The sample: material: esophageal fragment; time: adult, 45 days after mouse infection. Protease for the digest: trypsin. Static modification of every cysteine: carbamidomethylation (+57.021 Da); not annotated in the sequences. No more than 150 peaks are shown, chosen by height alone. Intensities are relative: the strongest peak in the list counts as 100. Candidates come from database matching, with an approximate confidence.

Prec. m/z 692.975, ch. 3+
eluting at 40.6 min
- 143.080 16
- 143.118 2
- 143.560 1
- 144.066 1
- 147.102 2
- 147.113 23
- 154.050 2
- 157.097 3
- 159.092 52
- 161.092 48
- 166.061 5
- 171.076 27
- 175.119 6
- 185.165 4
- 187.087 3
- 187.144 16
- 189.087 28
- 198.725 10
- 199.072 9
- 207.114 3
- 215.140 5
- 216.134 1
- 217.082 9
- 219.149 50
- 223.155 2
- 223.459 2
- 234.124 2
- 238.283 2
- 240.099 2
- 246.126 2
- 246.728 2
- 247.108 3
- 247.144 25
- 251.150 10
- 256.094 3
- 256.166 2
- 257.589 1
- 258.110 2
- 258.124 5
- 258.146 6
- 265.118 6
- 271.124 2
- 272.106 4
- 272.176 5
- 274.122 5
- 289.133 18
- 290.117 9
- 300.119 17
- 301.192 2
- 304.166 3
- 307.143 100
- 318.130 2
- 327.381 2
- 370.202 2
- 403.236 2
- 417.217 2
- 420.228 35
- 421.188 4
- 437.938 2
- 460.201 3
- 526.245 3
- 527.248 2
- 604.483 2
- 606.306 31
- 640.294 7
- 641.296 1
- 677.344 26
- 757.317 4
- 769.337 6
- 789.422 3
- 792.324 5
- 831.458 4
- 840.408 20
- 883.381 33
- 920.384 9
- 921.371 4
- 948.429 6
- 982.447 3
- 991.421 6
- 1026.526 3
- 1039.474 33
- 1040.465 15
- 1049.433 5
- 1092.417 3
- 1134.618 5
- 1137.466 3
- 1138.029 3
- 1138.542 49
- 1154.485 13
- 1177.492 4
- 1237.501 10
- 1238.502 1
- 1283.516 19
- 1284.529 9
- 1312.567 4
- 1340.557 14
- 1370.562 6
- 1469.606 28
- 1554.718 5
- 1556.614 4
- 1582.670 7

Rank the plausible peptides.
TSEYNDRNEQYAWICK, 99%

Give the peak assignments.
147.11	y1
159.09	imm W
161.09	a2
171.08	b2-H2O
189.09	b2
199.07	internal-SE-H2O
217.08	internal-SE
240.10	internal-EQ-H2O
246.13	internal-IC-CO
258.11	internal-EQ
258.12	internal-AW
274.12	internal-IC
289.13	y2-H2O
290.12	y2-NH3
300.12	b3-H2O
307.14	y2
318.13	b3
420.23	y3
421.19	internal-YAW
460.20	internal-WIC
606.31	y4
677.34	y5
840.41	y6
1092.42	b9-NH3
1237.50	b10
1238.50	b10 iso1

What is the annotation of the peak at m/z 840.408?
m/z 840.408: y6, the last 6 residues (YAWICK), charge 1+.

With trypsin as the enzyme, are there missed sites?
Cleavage was missed after R7, for a total of 1.

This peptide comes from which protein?
Proline--tRNA ligase (A0A3Q0KMZ1), residues 380 to 395.